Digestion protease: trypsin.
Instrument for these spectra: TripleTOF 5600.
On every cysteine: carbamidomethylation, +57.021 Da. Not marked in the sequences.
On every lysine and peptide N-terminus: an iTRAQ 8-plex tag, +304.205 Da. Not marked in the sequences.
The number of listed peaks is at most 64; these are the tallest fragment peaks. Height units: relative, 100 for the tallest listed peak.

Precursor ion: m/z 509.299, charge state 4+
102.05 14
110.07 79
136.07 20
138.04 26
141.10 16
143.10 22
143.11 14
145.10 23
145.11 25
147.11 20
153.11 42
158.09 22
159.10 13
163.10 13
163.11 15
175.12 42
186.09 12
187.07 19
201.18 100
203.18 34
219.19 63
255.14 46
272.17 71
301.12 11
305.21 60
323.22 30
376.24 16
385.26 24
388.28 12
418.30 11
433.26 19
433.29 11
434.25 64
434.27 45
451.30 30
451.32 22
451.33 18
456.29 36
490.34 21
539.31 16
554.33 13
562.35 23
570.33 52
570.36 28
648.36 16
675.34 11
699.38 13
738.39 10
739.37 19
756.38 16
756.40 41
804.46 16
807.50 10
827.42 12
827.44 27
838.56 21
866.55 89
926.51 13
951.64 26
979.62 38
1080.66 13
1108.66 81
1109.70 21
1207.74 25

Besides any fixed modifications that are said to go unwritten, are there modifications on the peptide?
None.

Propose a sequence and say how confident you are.
EKIEVAGENALPR
Assignment confidence: 99%

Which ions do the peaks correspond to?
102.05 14 E immonium
110.07 79 n/a
136.07 20 n/a
138.04 26 n/a
141.10 16 n/a
143.10 22 n/a
143.11 14 n/a
145.10 23 n/a
145.11 25 n/a
147.11 20 n/a
153.11 42 n/a
158.09 22 y1-NH3+
159.10 13 n/a
163.10 13 n/a
163.11 15 n/a
175.12 42 y1+
186.09 12 int(NA)
187.07 19 int(GE)
201.18 100 n/a
203.18 34 n/a
219.19 63 n/a
255.14 46 y2-NH3+
272.17 71 y2+
301.12 11 n/a
305.21 60 n/a
323.22 30 n/a
376.24 16 n/a
385.26 24 y3+
388.28 12 n/a
418.30 11 n/a
433.26 19 n/a
433.29 11 n/a
434.25 64 b1+
434.27 45 n/a
451.30 30 n/a
451.32 22 n/a
451.33 18 n/a
456.29 36 y4+
490.34 21 n/a
539.31 16 n/a
554.33 13 n/a
562.35 23 n/a
570.33 52 y5+
570.36 28 n/a
648.36 16 n/a
675.34 11 n/a
699.38 13 y6+
738.39 10 y7-H2O+
739.37 19 y7-NH3+
756.38 16 n/a
756.40 41 y7+
804.46 16 n/a
807.50 10 n/a
827.42 12 n/a
827.44 27 y8+
838.56 21 a2+
866.55 89 b2+
926.51 13 y9+
951.64 26 a3+
979.62 38 b3+
1080.66 13 n/a
1108.66 81 b4+
1109.70 21 n/a
1207.74 25 b5+

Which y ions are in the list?
y1, y2, y3, y4, y5, y6, y7, y8 and y9.

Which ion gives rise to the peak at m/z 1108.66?
The peak at m/z 1108.66 belongs to b4+, i.e. the first 4 residues (EKIE), charge 1+.

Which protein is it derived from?
Beta-amylase (Ahy_B03g067031, A0A445A5U4), residues 432 to 444; the same sequence is also encoded elsewhere (other genes: 1).